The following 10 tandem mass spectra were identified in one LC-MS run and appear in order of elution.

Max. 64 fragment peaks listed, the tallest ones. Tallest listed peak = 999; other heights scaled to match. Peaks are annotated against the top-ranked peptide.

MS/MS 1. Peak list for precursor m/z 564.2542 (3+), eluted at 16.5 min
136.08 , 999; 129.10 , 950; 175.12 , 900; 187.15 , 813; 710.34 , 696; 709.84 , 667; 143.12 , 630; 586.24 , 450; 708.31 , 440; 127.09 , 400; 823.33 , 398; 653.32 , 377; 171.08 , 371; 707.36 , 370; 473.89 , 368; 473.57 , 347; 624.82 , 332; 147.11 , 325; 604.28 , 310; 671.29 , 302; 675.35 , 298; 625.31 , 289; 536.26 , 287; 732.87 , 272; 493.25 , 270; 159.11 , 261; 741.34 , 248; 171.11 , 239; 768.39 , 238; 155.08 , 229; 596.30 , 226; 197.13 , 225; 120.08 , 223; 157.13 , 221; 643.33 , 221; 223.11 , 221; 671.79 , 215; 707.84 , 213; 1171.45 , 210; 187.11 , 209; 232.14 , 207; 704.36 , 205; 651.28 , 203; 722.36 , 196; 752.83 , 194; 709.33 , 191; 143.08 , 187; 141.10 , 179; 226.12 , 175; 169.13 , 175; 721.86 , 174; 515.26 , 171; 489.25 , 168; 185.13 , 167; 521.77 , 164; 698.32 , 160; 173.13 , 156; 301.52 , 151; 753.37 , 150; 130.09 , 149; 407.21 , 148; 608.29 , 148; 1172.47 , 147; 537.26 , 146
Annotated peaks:
Y immonium 136.08
a2 159.11
y1 175.12
b2 187.11
y2 232.14
y4 489.25
y10++ 586.24
y12++ 671.29
y6 741.34
y13++ 752.83
Match: VSYGIGDEEHDQEGR, 0.90
Calculated mass: 1689.7231 Da
Share of listed intensity explained: 20%
Neutral mass: 1689.741 Da
Residues whose order the peaks leave open: V1-S2, G4-I5, G6-E9, H10-D11, Q12-E13

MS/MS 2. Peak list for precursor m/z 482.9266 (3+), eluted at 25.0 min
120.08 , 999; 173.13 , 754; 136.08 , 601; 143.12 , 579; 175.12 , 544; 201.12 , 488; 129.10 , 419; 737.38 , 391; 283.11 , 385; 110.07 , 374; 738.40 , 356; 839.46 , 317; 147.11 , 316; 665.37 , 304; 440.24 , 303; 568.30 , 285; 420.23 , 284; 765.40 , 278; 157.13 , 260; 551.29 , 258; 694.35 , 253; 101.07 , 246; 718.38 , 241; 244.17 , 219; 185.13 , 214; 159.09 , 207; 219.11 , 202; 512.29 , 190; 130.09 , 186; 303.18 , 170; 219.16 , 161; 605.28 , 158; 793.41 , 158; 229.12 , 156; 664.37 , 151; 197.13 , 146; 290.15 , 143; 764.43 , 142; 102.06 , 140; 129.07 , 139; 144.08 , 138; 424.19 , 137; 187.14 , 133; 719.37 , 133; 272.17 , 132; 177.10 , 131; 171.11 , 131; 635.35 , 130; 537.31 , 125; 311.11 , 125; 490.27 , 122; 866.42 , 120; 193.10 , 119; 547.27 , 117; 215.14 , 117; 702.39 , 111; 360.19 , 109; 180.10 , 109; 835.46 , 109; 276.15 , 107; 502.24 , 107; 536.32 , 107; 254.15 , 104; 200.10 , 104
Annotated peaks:
Q immonium 101.07
H immonium 110.07
Y immonium 136.08
y1 175.12
a2 283.11
y3 303.18
b2 311.11
y8++ 420.23
b3 424.19
y4 440.24
y10++ 512.29
y5 568.30
y6-NH3 664.37
b7-CH4SO 702.39
y7 738.40
y8 839.46
Match: M[Oxidation]YIALTGLQHAGR, 0.99
Calculated mass: 1445.7449 Da
Share of listed intensity explained: 31%
Neutral mass: 1445.758 Da
Residues whose order the peaks leave open: M1-Y2, A4-L5, G7-L8, A11-G12

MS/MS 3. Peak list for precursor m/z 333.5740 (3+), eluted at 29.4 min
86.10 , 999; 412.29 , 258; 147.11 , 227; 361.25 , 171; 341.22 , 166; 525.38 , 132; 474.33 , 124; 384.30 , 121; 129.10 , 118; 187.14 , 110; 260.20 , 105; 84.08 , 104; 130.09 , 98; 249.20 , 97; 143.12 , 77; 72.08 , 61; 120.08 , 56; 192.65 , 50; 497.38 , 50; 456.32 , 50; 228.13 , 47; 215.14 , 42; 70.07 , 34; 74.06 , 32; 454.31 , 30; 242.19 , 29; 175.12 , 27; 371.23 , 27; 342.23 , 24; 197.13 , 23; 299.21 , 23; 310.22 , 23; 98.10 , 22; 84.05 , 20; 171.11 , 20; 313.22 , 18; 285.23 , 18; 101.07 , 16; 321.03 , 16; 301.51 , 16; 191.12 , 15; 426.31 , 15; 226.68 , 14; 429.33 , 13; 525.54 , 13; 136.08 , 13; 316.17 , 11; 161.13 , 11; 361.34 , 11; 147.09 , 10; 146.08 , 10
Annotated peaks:
V immonium 72.08
y1++ 74.06
K-NH3 immonium 84.08
L/I immonium 86.10
y1-H2O 129.10
y1-NH3 130.09
int VA-CO 143.12
y1 147.11
int VA 171.11
int LT-CO 187.14
int LT-H2O 197.13
int LT 215.14
b3 299.21
y3 361.25
a4 384.30
b4 412.29
y4-H2O 456.32
y4 474.33
a5 497.38
b5 525.38
Match: KVAILILTK, 0.85; or KVAILITLK, 0.10
The peaks leave doubt about the order of one residue pair.
Calculated mass: 997.6900 Da
Share of listed intensity explained: 74%
Neutral mass: 997.700 Da
Residues whose order the peaks leave open: K1-A3, L7-T8

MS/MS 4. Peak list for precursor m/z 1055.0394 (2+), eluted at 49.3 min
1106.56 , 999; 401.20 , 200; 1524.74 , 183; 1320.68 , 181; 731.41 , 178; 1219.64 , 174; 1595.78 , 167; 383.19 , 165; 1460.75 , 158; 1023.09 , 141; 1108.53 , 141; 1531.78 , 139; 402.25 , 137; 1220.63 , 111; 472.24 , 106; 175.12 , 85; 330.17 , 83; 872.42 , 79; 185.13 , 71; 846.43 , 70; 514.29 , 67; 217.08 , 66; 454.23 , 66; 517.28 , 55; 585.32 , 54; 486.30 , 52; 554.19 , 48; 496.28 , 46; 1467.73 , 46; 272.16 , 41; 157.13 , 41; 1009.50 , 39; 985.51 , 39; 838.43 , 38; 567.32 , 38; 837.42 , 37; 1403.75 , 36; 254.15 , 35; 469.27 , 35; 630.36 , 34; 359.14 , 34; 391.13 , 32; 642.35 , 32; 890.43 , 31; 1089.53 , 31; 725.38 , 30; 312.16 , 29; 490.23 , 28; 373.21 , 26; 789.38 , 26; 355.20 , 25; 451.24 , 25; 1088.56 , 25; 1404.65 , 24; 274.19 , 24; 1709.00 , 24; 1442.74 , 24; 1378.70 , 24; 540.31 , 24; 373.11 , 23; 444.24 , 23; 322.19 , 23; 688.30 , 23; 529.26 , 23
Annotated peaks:
a2 157.13
y1 175.12
b2 185.13
int SE 217.08
b3-H2O 254.15
b3 272.16
y2 274.19
int LSE-H2O 312.16
int LSE 330.17
a4 373.21
b4-H2O 383.19
b4 401.20
y3 402.25
a5 486.30
b5-H2O 496.28
b5 514.29
y4 517.28
b6-H2O 567.32
b6 585.32
y5 630.36
b7 642.35
b8-CH4SO 725.38
y6 731.41
b8 789.38
y7 846.43
b9-H2O 872.42
b9 890.43
b10-H2O 985.51
y8 1009.50
y9-NH3 1089.53
y9 1106.56
y10 1219.64
y11 1320.68
y13-CH4SO 1460.75
y12 1467.73
y13 1524.74
y14-CH4SO 1531.78
y14 1595.78
Match: ALSEIAGM[Oxidation]TLPYDTLDQVR, 0.99
Calculated mass: 2108.0460 Da
Share of listed intensity explained: 77%
Neutral mass: 2108.064 Da
Residues whose order the peaks leave open: A1-L2

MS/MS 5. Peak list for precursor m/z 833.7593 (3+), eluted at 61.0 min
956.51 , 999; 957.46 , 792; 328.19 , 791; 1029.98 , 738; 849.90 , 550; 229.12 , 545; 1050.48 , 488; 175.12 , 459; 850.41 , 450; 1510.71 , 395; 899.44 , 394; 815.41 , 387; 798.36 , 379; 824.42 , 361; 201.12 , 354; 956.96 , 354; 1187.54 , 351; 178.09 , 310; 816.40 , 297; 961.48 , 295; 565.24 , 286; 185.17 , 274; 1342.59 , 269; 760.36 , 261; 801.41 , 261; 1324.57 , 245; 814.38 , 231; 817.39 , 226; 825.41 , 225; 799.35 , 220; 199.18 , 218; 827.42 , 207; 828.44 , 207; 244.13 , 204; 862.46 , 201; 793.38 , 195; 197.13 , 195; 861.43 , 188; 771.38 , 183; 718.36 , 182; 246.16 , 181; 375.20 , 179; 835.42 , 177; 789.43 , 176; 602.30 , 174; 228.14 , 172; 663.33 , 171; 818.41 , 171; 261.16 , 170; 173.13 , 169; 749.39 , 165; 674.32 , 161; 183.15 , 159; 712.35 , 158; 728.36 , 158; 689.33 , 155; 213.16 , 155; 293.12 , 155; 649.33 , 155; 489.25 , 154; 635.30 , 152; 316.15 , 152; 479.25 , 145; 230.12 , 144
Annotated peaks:
a2 201.12
int VAG 228.14
b2 229.12
b3 328.19
int LFN 375.20
y4 565.24
y12++ 712.35
y14++ 814.38
y15++ 849.90
y16++ 899.44
y18++ 1029.98
y9 1050.48
y10 1187.54
y11 1324.57
Match: LDVLFNVAGFVHHGTVLDC[Carbamidomethyl]EEK, 0.99
Calculated mass: 2498.2264 Da
Share of listed intensity explained: 30%
Neutral mass: 2498.256 Da
Residues whose order the peaks leave open: L1-D2, F5-N6, G9-F10, G14-D18, C19-K22

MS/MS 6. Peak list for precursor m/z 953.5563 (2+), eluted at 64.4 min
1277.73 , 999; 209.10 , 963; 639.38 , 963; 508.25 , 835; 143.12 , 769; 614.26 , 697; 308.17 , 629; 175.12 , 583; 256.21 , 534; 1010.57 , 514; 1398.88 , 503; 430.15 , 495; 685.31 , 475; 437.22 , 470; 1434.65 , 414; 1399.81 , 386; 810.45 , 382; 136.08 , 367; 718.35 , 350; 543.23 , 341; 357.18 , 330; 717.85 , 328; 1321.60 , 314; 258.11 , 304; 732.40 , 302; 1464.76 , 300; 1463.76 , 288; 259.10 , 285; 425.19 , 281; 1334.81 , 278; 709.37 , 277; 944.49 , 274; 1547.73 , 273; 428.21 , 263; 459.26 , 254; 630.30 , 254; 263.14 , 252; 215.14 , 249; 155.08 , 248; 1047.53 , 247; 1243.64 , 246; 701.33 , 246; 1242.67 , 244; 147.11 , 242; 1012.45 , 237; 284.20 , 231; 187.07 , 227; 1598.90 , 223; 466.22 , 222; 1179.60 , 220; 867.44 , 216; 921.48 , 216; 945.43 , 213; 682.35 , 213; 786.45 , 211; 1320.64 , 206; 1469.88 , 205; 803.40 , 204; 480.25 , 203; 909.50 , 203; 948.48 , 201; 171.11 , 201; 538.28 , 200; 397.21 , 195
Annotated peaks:
y1 147.11
b2 209.10
b3 308.17
b4 437.22
b5 508.25
b14++ 682.35
y18-NH3++ 909.50
b12 1179.60
y15 1469.88
y16 1598.90
Match: AHVEAPIAGSM[Oxidation]VLAAVLLK, 0.90
Calculated mass: 1905.0758 Da
Share of listed intensity explained: 19%
Neutral mass: 1905.098 Da
Residues whose order the peaks leave open: A1-H2, P6-V12, L13-A14, A15-L18

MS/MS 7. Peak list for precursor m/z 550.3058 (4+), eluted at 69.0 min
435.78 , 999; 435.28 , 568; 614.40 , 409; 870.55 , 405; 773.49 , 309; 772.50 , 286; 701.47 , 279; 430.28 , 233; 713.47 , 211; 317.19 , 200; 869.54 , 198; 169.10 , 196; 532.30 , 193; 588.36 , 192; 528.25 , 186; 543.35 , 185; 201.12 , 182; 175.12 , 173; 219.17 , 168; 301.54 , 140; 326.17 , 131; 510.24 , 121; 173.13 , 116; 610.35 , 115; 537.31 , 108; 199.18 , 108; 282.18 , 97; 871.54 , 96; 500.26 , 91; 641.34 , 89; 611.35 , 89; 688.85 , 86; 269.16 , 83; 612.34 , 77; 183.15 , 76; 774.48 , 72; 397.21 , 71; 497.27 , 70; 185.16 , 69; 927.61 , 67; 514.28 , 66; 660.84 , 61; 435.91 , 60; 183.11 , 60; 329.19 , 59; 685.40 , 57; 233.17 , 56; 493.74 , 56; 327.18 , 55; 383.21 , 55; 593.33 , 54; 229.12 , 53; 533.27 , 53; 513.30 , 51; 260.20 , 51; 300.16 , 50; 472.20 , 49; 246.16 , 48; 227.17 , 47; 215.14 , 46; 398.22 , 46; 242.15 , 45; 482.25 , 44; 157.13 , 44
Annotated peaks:
y1 175.12
y2 246.16
y3-NH3 300.16
y3 317.19
y4 430.28
b7-H2O 510.24
b7 528.25
y5 543.35
y6 614.40
b8 641.34
y7 713.47
y9 927.61
Match: AGEGGGVIQGSASEATLVALLAAR, 0.90
Calculated mass: 2197.1703 Da
Share of listed intensity explained: 22%
Neutral mass: 2197.194 Da
Residues whose order the peaks leave open: A1-V7, Q9-A15, T16-L17

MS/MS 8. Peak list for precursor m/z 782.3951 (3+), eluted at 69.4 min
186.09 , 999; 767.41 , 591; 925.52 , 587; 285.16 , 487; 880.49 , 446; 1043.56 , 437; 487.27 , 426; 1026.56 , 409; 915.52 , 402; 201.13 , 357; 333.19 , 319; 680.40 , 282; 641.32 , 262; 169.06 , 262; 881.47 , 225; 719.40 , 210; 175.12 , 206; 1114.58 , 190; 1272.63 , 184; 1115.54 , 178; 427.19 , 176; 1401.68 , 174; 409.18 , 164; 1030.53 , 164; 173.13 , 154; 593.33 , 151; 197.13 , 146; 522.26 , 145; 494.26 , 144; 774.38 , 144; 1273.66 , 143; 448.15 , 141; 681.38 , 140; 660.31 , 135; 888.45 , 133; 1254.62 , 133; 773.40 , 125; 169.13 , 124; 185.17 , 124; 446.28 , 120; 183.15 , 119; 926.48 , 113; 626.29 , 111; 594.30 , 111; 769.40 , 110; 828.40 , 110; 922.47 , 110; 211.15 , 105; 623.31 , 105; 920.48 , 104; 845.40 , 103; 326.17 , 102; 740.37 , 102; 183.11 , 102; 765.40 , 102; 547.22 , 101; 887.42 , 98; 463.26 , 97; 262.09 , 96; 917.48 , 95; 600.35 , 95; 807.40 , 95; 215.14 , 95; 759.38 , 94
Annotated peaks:
b2-NH3 169.06
b2 186.09
b3 285.16
y2 333.19
y3 446.28
int DANM[Oxidation] 448.15
y6 767.41
y7 880.49
y8 1043.56
y9 1114.58
y12 1401.68
Match: GQVIDANM[Oxidation]VEGTAYLSSFLWK, 0.90
Calculated mass: 2344.1409 Da
Share of listed intensity explained: 32%
Neutral mass: 2344.163 Da
Residues whose order the peaks leave open: G1-Q2, I4-V9, E10-T12, S16-F18, W20-K21

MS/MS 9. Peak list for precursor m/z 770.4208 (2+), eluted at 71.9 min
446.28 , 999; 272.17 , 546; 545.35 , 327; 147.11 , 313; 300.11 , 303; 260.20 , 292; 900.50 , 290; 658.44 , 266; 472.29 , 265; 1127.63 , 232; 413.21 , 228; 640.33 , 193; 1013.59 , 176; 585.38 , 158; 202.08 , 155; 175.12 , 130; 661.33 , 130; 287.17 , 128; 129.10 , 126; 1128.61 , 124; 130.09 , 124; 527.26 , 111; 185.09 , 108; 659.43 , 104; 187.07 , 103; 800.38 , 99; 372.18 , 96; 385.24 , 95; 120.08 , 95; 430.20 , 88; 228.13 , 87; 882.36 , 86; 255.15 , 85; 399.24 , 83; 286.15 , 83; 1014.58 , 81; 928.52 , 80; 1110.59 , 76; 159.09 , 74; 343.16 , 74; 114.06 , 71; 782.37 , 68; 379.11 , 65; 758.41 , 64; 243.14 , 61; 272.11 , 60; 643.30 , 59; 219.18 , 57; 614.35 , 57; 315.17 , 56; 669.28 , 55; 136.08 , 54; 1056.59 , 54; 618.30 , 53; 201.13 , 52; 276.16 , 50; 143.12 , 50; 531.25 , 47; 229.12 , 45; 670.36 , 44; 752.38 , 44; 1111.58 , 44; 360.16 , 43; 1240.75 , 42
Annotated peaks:
b1 114.06
W immonium 159.09
y1 175.12
b2 185.09
y2-NH3 255.15
y2 272.17
int DLN 343.16
b4 413.21
y4 472.29
b5 527.26
y5 585.38
b6 640.33
y7 900.50
y8 1013.59
y9-NH3 1110.59
y9 1127.63
Match: [Acetyl]-AADLNLEWISLPR, 0.99
Calculated mass: 1538.8093 Da
Share of listed intensity explained: 33%
Neutral mass: 1538.827 Da
Residues whose order the peaks leave open: D3-L4, E7-W8, S10-L11

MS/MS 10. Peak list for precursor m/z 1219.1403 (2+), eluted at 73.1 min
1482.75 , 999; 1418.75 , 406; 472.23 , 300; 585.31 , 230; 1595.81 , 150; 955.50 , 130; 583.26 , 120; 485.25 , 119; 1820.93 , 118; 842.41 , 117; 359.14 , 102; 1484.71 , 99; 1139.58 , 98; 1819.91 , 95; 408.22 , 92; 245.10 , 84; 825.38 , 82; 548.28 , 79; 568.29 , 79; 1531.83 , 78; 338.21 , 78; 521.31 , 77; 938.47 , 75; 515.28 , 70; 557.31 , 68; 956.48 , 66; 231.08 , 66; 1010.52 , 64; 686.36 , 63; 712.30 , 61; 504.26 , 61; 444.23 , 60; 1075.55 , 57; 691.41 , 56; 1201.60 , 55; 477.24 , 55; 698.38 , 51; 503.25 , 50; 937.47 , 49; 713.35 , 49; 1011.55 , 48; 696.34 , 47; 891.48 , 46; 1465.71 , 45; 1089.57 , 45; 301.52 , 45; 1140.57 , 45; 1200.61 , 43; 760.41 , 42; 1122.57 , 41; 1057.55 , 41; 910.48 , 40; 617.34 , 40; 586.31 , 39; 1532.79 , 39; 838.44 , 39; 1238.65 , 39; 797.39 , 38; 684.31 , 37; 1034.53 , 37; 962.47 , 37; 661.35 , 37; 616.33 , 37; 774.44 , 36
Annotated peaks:
int PM[Oxidation]N 359.14
y3 408.22
int PM[Oxidation]NL 472.23
y4 521.31
y6 691.41
b6-NH3 712.30
b7-NH3 825.38
y7 838.44
b7 842.41
b8-H2O 937.47
b8-NH3 938.47
b8 955.50
y9 1010.52
b9-H2O 1034.53
y19-NH3++ 1089.57
y10-NH3 1122.57
y10 1139.58
y11 1238.65
y13-NH3 1465.71
y13 1482.75
Match: LEQPM[Oxidation]NLIPFVETAM[Oxidation]GLLNFK, 0.90
Calculated mass: 2436.2433 Da
Share of listed intensity explained: 44%
Neutral mass: 2436.266 Da
Residues whose order the peaks leave open: L1-L7, P9-F10, T13-A14, G16-L17, N19-K21

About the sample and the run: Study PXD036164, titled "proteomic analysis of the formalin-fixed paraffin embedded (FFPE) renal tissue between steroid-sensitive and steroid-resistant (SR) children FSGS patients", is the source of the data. Species: Homo sapiens. Experimental condition: material: kidney biopsy, formalin-fixed paraffin-embedded; clinical group: focal segmental glomerulosclerosis (children). Protease: trypsin. Spectra from Q Exactive HF, fragmentation method HCD.